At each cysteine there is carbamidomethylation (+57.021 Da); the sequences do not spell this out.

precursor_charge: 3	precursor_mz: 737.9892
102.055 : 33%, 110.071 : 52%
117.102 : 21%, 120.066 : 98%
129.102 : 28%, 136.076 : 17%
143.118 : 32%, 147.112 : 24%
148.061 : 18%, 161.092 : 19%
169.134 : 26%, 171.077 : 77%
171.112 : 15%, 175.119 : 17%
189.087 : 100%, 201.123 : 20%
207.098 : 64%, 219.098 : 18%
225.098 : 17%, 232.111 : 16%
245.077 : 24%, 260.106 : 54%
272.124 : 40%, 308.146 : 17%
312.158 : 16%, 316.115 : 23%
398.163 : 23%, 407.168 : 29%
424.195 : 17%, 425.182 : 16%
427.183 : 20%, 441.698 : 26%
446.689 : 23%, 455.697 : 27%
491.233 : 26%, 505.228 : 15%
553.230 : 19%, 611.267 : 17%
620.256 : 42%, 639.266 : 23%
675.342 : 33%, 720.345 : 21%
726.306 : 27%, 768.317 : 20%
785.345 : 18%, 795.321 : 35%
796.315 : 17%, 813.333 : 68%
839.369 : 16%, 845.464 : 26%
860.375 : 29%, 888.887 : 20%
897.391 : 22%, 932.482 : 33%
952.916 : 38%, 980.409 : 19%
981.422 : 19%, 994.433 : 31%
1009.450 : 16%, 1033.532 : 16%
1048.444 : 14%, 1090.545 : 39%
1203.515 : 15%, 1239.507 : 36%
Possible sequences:
* VCNQHSSPVDDIESHAQTST, probability 0.99
Calculated mass: 2210.9498 Da; Bonds covered: 12 of 19; Protein: Isoform 2 of Cytoplasmic phosphatidylinositol transfer protein 1 (PITPNC1, Q9UKF7-2); Location: 249-268; Taxon: Homo sapiens; Neutral mass: 2210.946 Da
Peak labels:
120.07 → y1
207.10 → y2
308.15 → y3
860.38 → y8
1203.52 → y11
260.11 → b2
639.27 → b5
726.31 → b6
813.33 → b7
407.17 → b7²⁺
455.70 → b8²⁺
1009.45 → b9
505.23 → b9²⁺
1239.51 → b11
620.26 → b11²⁺
888.89 → b16²⁺
952.92 → b17²⁺
102.06 → y1-H2O
189.09 → y2-H2O
1048.44 → y19-NH3²⁺
795.32 → b7-H2O
796.32 → b7-NH3
398.16 → b7-H2O²⁺
446.69 → b8-H2O²⁺
994.43 → b18-H2O²⁺
232.11 → a2
225.10 → HS internal
272.12 → SSP internal
312.16 → PVD internal
424.20 → SHAQ internal
427.18 → PVDD internal
110.07 → imm. H

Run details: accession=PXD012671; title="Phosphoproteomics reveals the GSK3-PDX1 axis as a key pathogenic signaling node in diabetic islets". Organisms in this study: Homo sapiens and Mus musculus. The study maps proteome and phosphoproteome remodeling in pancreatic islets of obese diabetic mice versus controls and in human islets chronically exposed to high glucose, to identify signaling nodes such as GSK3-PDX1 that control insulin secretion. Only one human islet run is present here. Conditions of this sample: material: pancreatic islets. The protease used was trypsin. Note that the data were acquired on Q Exactive with HCD fragmentation.